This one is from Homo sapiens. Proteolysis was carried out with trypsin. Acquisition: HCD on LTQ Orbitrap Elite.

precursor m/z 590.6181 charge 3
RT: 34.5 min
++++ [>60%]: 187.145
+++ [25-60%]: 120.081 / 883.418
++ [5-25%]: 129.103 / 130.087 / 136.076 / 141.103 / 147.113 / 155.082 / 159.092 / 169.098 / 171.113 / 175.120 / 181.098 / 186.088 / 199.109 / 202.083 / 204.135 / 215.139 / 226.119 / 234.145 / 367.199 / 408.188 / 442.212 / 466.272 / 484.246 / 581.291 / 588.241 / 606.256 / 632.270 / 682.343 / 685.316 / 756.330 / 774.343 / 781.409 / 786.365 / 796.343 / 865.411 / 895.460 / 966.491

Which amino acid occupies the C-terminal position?
Lysine, symbol K.

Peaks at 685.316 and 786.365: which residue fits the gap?
Peak-to-peak difference 101.049; matches threonine (T), residue mass 101.048.

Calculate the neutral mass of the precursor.
First m/z − 1.00728, then × 3: 1768.832 Da.

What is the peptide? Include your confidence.
  FSDQAGPAIPTSNSYSK	99%

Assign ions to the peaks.
y1 = 147.113 | y2 = 234.145 | y3^2 = 199.109 | y4 = 484.246 | y6 = 685.316 | y7 = 786.365 | y8 = 883.418 | y8^2 = 442.212 | b6 = 606.256 | b8 = 774.343 | y1-18 = 129.103 | y1-17 = 130.087 | y8-18 = 865.411 | b6-18 = 588.241 | b8-18 = 756.330 | internal-PA-28 = 141.103 | internal-GP = 155.082 | internal-PA = 169.098 | internal-SN = 202.083 | internal-AGP = 226.119 | immonium F = 120.081 | immonium Y = 136.076

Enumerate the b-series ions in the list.
b6 and b8.

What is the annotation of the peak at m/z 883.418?
m/z 883.418 is y8: the last 8 residues (PTSNSYSK), charge 1+.

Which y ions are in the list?
y1, y2, y3, y4, y6, y7 and y8.